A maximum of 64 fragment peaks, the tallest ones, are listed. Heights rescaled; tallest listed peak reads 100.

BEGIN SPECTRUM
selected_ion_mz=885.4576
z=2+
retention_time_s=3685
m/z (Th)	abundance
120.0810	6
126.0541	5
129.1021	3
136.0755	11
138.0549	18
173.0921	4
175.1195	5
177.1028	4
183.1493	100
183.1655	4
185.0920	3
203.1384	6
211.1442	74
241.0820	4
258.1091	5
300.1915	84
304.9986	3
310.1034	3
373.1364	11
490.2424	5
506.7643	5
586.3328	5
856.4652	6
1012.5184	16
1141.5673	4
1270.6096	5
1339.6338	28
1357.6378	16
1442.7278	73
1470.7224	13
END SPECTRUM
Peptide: GFERPSPIQEESIPIA
Assignment confidence: fairly high, 90%
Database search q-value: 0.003 | Measured neutral mass: 1768.901 Da | Peptide ends: one end was not made by the enzyme
Ion assignments:
203.14,y2
300.19,y3
490.24,b4
1012.52,b9
506.76,b9++
1141.57,b10
1270.61,b11
1357.64,b12
1470.72,b13
1339.63,b12-H2O
177.10,a2
1442.73,a13
120.08,immonium F

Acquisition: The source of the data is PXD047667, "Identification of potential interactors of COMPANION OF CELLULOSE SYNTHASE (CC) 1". Source species: Arabidopsis thaliana. The sample: material: seedlings; time: 10 days growth; medium: liquid half-strength Murashige and Skoog with 1% sucrose; extract: microsomal fraction, anti-GFP immunoprecipitation. Digestion enzyme: trypsin. Tandem mass spectra were obtained on Q Exactive HF by means of HCD fragmentation.